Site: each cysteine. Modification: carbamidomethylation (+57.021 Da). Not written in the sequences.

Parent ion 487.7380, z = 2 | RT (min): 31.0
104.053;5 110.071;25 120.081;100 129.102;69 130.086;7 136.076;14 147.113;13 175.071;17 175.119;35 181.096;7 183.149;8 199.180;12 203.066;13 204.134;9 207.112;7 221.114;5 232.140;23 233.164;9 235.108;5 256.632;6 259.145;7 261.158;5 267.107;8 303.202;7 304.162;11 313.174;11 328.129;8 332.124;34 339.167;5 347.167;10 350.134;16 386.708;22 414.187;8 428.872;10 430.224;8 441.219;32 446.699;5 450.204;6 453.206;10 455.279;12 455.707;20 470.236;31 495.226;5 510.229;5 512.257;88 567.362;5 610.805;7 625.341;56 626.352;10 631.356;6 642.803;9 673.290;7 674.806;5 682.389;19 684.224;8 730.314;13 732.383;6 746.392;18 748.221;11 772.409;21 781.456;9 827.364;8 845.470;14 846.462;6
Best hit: DSFLAHER (prob. 0.99)
Formula: C42H63N13O14
Cleavages seen: 7 of 7
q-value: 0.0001
Marked peaks: imm H = 110.07; imm F = 120.08; a2+ = 175.07; y1+ = 175.12; b2+ = 203.07; int(SF-CO) = 207.11; int(FL-CO) = 233.16; int(SF) = 235.11; y4++ = 256.63; int(FL) = 261.16; int(HE) = 267.11; y2+ = 304.16; y5++ = 313.17; b3-H2O+ = 332.12; b3+ = 350.13; y6++ = 386.71; y7++ = 430.22; y3+ = 441.22; y4-NH3+ = 495.23; y4+ = 512.26; y5+ = 625.34; y6+ = 772.41

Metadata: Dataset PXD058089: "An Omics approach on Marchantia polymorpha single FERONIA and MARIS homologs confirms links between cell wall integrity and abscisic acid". The sample originates from Marchantia polymorpha. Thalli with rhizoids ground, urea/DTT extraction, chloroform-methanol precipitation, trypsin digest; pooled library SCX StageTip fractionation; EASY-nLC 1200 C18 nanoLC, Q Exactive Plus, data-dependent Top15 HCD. Sample details: run type: fraction series; material: thallus with rhizoids; pooled conditions: Tak-1, Tak-2, Mpfer-1, Mpmri-1; extract: strong cation exchange fractionation; fraction: SCX fraction 8. Protease for the digest: trypsin. The measurements used Q Exactive Plus as the mass spectrometer and HCD for fragmentation.